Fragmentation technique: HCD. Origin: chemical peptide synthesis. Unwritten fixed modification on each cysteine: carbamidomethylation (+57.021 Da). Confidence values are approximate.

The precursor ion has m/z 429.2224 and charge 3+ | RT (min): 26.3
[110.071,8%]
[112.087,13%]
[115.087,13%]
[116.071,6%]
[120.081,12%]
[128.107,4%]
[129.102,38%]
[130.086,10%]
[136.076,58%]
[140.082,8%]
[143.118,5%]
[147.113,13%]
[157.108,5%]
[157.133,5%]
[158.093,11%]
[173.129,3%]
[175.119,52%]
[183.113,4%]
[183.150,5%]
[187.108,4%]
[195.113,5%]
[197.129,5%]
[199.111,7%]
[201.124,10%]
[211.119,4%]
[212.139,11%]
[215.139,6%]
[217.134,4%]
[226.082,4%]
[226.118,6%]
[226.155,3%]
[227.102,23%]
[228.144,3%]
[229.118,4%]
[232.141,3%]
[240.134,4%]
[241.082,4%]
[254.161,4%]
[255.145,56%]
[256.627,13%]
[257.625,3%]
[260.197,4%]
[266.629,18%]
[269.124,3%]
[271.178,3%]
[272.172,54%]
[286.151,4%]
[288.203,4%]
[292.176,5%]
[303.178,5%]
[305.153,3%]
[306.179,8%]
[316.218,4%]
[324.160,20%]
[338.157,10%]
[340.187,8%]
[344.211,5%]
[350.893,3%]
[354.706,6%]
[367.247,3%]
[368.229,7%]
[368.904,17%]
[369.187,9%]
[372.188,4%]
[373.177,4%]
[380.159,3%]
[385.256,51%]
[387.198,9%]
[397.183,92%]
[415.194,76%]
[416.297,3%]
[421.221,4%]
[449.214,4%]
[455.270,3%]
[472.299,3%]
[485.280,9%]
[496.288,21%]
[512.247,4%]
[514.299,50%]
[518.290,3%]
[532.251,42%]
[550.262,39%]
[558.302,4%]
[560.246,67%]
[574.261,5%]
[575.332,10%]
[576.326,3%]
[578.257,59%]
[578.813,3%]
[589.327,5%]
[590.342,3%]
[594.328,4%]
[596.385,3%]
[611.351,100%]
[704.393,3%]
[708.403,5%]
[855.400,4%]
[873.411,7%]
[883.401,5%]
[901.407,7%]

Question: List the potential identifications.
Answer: EERYPPELPR
Probability correct: 98%
Other contenders: none close

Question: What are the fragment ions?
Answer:
112.087 → imm. R-NH3
136.076 → imm. Y
157.108 → y1-H2O
158.093 → y1-NH3
175.119 → y1
195.113 → int PP
227.102 → int PE
241.082 → b2-H2O
254.161 → y2-H2O
255.145 → y2-NH3
272.172 → y2
286.151 → int ER
306.179 → y5²⁺
338.157 → b5²⁺
340.187 → int PEL
354.706 → y6²⁺
367.247 → y3-H2O
368.229 → y3-NH3
385.256 → y3
387.198 → a3
397.183 → b3-H2O
415.194 → b3
449.214 → int ERY
496.288 → y4-H2O
514.299 → y4
550.262 → a4
560.246 → b4-H2O
578.257 → b4
578.813 → y9²⁺
594.328 → y5-NH3
611.351 → y5
708.403 → y6
873.411 → a7
883.401 → b7-H2O
901.407 → b7

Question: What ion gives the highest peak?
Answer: The ion observed at m/z 611.351 is y5. It represents the last 5 residues (PELPR), charge 1+.

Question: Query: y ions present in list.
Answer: y1, y2, y3, y4, y5, y6 and y9.

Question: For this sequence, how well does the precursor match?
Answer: The calculated m/z is 429.2227, so the error is -0.7 ppm.